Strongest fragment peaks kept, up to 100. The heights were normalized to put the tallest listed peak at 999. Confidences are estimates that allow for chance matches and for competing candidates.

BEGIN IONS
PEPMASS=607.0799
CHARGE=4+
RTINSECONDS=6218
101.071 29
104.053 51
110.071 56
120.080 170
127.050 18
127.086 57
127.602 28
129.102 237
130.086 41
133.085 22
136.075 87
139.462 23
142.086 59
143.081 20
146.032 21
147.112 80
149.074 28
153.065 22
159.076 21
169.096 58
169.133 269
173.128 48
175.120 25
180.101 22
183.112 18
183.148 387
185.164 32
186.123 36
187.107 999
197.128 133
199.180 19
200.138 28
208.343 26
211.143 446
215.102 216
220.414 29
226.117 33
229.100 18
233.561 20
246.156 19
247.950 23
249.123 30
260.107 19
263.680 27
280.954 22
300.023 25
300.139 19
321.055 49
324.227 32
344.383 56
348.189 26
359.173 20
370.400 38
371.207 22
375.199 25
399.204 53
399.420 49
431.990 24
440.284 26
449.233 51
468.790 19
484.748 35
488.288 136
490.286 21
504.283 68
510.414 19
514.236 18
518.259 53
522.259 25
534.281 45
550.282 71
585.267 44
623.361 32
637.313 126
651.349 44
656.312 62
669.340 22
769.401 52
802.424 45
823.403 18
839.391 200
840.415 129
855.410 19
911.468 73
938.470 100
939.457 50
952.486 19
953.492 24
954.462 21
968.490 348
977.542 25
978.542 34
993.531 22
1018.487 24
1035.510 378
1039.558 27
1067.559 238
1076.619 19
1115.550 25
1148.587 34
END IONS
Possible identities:
- TGAFHAAIAAGVPIIPVCVSTTSNK - confident
Chemical formula: C108H177N29O32S
Precursor error: +2.9 ppm
Matched intensity: 35%
Bonds covered: 15 of 24
Precursor neutral mass: 2424.290 Da
Residues the ladder does not order: T1-G2, A3-H5, P13-I14, P16-V17, C18-V19, S23-N24
Fragment assignments:
  110.071 immonium H
  120.080 immonium F
  129.102 y1-H2O
  130.086 y1-NH3
  147.112 y1
  159.076 b2
  300.139 int(PVC)
  324.227 int(PII)
  348.189 y3
  359.173 b4-H2O
  399.204 int(PVCV)
  449.233 y4
  484.748 b11^2
  514.236 b5
  518.259 y10^2
  534.281 b12^2
  550.282 y5
  637.313 y6
  656.312 b7
  769.401 b8
  839.391 y8
  911.468 b10
  968.490 b11
  1018.487 y10-NH3
  1035.510 y10
  1039.558 b22^2
  1067.559 b12
  1148.587 y11
Looks chimeric with: DVLM(+15.99)EHVNVLYPMLK (3+, m/z 606.32): b2 215.102, y4 488.288, y5 651.349, y8 977.542, y9 1076.619

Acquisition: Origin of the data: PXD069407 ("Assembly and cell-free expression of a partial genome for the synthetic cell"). Recorded for this sample: material: cell-free expression reaction (PURE system); time: 16 h at 37 °C; extract: tryptic digest. Enzymatic digestion was performed using trypsin. The measurements were made on Q Exactive.